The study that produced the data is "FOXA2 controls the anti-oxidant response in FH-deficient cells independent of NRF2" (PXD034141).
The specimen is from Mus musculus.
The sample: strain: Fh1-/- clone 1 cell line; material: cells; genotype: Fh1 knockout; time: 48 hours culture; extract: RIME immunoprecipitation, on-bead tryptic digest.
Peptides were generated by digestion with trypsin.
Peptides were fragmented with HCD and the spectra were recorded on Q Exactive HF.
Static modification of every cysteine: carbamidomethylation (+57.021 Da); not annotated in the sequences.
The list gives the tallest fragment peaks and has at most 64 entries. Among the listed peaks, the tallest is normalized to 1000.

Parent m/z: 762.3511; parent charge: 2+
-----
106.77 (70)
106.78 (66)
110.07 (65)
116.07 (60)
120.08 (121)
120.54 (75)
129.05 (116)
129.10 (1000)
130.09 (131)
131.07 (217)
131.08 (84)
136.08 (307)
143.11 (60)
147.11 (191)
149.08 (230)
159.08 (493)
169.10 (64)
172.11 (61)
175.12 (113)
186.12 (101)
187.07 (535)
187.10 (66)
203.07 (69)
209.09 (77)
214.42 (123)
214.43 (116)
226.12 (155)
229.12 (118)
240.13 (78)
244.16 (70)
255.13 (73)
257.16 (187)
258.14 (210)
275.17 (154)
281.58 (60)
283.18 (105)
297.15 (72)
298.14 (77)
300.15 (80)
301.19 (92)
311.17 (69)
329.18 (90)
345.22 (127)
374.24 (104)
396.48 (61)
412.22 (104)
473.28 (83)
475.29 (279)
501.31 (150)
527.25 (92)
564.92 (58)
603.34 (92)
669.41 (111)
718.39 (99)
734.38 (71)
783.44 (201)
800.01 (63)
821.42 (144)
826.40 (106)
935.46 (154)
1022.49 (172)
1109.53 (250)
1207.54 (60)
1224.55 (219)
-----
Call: DALDSSNSMQTVQK, 99%
PTMs: none
Theoretical neutral mass: 1522.6933 Da
Precursor mass error: -3.7 ppm
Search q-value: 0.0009
Cleavage: one end was not made by the enzyme
Stretches of unproven order: D1-A2
Matched peaks: y1-H2O = 129.10 | y1-NH3 = 130.09 | y1 = 147.11 | a2 = 159.08 | b2 = 187.07 | y2-H2O = 257.16 | y2-NH3 = 258.14 | y2 = 275.17 | b3 = 300.15 | int. QTV-H2O = 311.17 | int. QTV = 329.18 | y3 = 374.24 | y4 = 475.29 | y5 = 603.34 | y6 = 734.38 | y7 = 821.42 | y8 = 935.46 | y9 = 1022.49 | y10 = 1109.53 | y11-NH3 = 1207.54 | y11 = 1224.55